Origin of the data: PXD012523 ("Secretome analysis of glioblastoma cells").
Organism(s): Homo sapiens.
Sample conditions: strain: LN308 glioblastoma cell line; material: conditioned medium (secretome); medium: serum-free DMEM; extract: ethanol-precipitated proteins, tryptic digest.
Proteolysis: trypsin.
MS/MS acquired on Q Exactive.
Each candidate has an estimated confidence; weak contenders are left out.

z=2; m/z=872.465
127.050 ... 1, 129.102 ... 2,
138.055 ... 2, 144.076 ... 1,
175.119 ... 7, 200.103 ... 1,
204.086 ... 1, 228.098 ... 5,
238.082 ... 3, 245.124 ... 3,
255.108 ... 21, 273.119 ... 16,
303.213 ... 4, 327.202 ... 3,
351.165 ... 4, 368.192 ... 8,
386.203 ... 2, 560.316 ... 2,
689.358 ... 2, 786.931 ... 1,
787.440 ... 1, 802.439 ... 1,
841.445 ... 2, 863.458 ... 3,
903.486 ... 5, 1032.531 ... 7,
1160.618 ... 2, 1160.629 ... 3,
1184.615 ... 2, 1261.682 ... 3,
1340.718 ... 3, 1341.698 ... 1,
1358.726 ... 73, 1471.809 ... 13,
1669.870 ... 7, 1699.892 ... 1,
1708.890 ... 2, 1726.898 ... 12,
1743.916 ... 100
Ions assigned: y1 +R = 175.119; y2 +K = 303.213; y4 +QE = 560.316; y5 +E = 689.358; y6 +I = 802.439; y7 +T = 903.486; y8 +E = 1032.531; y9 +K = 1160.629; y10 +T = 1261.682; y11 +P = 1358.726; y12 +L = 1471.809; y13++ +T = 786.931; b2 +(+57.02)-NT = 273.119; b3 +L = 386.203; b7 = 841.445; b10 +TIE = 1184.615; y11-H2O = 1340.718; y11-NH3 = 1341.698; b2-H2O = 255.108; b3-H2O = 368.192; a1 = 144.076; a2 = 245.124; precursor-H2O++ = 863.458; precursor = 1743.916; int(PTK) = 327.202
Peptide call: (+57.02)-NTLPTKETIEQEKR
Match probability: 90%
Mods: carbamidomethylation on the N-terminus
Chemical formula: C73H126N22O27
Calculated monoisotopic mass: 1742.9163 Da
Protein: Thymosin beta-10 (TMSB10, P63313)
Location: 27-40
Precursor neutral mass: 1742.915 Da